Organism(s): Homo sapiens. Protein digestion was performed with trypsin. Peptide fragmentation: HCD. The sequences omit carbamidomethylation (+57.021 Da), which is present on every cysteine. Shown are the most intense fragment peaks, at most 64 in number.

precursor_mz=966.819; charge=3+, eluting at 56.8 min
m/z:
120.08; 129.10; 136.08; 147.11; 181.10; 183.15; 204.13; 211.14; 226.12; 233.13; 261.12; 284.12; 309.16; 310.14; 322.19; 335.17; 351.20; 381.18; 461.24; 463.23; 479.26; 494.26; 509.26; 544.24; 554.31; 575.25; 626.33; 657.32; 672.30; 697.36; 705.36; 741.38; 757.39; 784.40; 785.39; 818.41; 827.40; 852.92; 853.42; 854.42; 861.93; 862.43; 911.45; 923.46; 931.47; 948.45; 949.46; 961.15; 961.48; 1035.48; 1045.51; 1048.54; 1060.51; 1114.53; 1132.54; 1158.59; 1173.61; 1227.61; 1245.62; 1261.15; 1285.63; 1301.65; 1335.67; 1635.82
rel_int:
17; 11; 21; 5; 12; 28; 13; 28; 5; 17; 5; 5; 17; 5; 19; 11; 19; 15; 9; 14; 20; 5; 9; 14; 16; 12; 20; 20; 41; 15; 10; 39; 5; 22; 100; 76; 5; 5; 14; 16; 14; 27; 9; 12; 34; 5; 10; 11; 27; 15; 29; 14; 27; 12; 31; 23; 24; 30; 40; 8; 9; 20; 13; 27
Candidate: IPPDAYQPYLSPGTPQLEFSAFGAFGK, 99%
Molecular formula: C138H196N30O39
Calculated mass: 2897.4276 Da
Cleavages seen: 18 of 26
Species: Homo sapiens
Measured neutral mass: 2897.435 Da
Peaks accounted for:
immonium F	120.08
y1-H2O+	129.10
immonium Y	136.08
y1+	147.11
a2+	183.15
y2+	204.13
b2+	211.14
int. QP	226.12
int. PY-CO	233.13
int. PY	261.12
int. PDA	284.12
int. PPD	310.14
y3+	351.20
int. PPDA	381.18
int. PYLS	461.24
y5+	479.26
b5+	494.26
int. PPDAY	544.24
int. PDAYQ	575.25
y6+	626.33
b6+	657.32
int. PPDAYQ	672.30
y7+	697.36
y14-H2O++	741.38
a7+	757.39
y8+	784.40
b7+	785.39
y16-H2O++	818.41
y17-H2O++	861.93
y17-NH3++	862.43
y9+	931.47
prec-NH3+++	961.15
prec-NH3+++ iso1	961.48
b9+	1045.51
y20-H2O++	1048.54
y10+	1060.51
b10+	1158.59
y11+	1173.61
b11-H2O+	1227.61
b11+	1245.62
y12+	1301.65
y25-H2O++	1335.67
y16-H2O+	1635.82